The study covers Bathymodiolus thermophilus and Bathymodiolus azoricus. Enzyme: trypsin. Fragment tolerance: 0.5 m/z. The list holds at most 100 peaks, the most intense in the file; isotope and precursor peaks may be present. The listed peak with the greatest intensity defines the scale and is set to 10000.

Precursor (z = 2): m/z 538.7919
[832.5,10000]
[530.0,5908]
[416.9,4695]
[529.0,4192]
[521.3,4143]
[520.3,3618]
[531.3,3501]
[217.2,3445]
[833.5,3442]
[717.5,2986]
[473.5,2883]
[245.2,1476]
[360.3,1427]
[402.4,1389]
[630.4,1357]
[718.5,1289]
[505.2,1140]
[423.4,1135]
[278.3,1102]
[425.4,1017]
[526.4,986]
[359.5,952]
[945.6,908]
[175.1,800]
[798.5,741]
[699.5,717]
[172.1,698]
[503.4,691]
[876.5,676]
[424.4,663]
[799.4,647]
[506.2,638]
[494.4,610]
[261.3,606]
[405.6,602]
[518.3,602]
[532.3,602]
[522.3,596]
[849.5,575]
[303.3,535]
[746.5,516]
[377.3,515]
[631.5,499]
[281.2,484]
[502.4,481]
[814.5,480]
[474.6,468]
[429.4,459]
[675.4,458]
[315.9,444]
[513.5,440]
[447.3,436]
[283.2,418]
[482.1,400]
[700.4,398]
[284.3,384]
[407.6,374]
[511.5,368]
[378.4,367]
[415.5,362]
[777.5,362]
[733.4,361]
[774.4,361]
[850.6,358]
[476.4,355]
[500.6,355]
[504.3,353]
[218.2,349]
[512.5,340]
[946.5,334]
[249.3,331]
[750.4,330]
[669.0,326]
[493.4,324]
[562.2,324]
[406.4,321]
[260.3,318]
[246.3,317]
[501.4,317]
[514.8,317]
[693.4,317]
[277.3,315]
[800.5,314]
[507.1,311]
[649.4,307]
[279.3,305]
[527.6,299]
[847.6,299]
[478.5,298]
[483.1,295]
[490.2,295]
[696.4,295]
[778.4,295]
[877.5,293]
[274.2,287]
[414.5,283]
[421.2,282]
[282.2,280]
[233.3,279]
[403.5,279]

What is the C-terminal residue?
Arginine, written R.

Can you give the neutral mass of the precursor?
It is 1075.569 Da, since (m/z − 1.00728) × 2 gives that value.

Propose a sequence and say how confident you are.
1) MIDSVEVKR - 0.99

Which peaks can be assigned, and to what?
175.1 y_1
217.2 a_2
245.2 b_2
303.3 y_2
359.5 y_6++
360.3 b_3
402.4 y_3
403.5 y_3 13C
416.9 y_7++
447.3 b_4
473.5 y_8++
530.0 p-H2O++
531.3 y_4
532.3 y_4 13C
630.4 y_5
631.5 y_5 13C
675.4 b_6
699.5 y_6-H2O
717.5 y_6
718.5 y_6 13C
774.4 b_7
814.5 y_7-H2O
832.5 y_7
833.5 y_7 13C
945.6 y_8
946.5 y_8 13C

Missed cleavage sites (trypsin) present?
Missed after K8; count 1.

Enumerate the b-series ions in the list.
b2, b3, b4, b6 and b7.

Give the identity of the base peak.
m/z 832.5 is y_7: the last 7 residues (DSVEVKR), charge 1+.